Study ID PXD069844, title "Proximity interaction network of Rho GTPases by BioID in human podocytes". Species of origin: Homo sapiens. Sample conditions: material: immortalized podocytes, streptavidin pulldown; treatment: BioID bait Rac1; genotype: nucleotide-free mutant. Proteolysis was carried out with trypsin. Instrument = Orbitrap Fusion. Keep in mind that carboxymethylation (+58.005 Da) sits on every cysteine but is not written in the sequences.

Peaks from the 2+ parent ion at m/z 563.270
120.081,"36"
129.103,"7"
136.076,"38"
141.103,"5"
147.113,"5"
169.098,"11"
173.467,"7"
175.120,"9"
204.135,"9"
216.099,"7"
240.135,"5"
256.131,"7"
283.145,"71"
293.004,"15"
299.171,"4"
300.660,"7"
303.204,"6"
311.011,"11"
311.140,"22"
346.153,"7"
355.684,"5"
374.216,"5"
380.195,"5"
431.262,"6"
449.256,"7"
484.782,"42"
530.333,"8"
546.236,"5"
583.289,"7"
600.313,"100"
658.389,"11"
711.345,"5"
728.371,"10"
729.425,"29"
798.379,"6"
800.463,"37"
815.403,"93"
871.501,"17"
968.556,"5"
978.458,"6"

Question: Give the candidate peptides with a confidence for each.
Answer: {"FYSQPEQAR": "99%"}

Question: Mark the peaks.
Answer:
175.120	y_1
374.216	y_3
600.313	y_5
300.660	y_5(2+)
728.371	y_6
815.403	y_7
978.458	y_8
311.140	b_2
583.289	y_5-NH3
711.345	y_6-NH3
355.684	y_6-H2O(2+)
798.379	y_7-NH3
283.145	a_2
216.099	int(SQ)
120.081	F immonium
136.076	Y immonium
Probably mixed in: TGPAAAQVQVGK (2+, m/z 563.81): y_1 147.113, y_2 204.135, b_3 256.131, y_3 303.204, y_4 431.262, y_5 530.333, y_6 658.389, y_7 729.425, y_8 800.463, y_9 871.501, y_10 968.556